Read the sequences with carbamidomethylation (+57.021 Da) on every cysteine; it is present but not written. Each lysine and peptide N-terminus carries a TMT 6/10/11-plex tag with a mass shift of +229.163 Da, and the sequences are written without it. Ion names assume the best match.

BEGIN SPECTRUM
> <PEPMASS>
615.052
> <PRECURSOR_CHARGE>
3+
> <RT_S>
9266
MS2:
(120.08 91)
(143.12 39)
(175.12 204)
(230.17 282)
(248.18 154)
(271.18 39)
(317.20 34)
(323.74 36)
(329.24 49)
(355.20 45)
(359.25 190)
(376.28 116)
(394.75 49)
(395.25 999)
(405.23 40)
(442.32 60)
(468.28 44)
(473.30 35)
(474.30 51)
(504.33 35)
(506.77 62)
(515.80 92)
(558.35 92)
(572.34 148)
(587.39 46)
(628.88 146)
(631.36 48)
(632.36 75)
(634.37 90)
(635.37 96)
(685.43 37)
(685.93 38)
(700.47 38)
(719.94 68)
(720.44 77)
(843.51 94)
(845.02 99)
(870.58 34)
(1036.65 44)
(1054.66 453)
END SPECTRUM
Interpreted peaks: 175.12 -> y1+; 230.17 -> tag ion; 271.18 -> y2-NH3+; 317.20 -> b1+; 355.20 -> int(PSGL); 395.25 -> b3++; 468.28 -> int(PSGLL); 473.30 -> int(KD); 474.30 -> y4+; 515.80 -> b6++; 572.34 -> b7++; 587.39 -> y5+; 628.88 -> b8++; 685.43 -> b9++; 685.93 -> b9++ iso1; 700.47 -> y6+; 719.94 -> b10-H2O++; 720.44 -> b10-H2O++ iso1; 870.58 -> y8+; 1036.65 -> y10-H2O+; 1054.66 -> y10+
Putative IDs:
#1 SKDPSGLLISVIR (99%)
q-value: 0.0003
Protein match: Exocyst complex component 4 (EXOC4, Q96A65)
Position in protein: 17-29
Neutral mass: 1842.134 Da
Residues the ladder does not order: K2-D3, P4-S5, S10-I12

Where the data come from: Source species: Homo sapiens. The sample: material: lung tissue; clinical group: never-smoker lung adenocarcinoma without EGFR or ALK alteration; extract: tryptic peptides, high-pH reversed-phase fraction, global proteome; fraction: 23. Peptides were produced with trypsin as the protease. The spectra come from Q Exactive, and fragmentation was by HCD.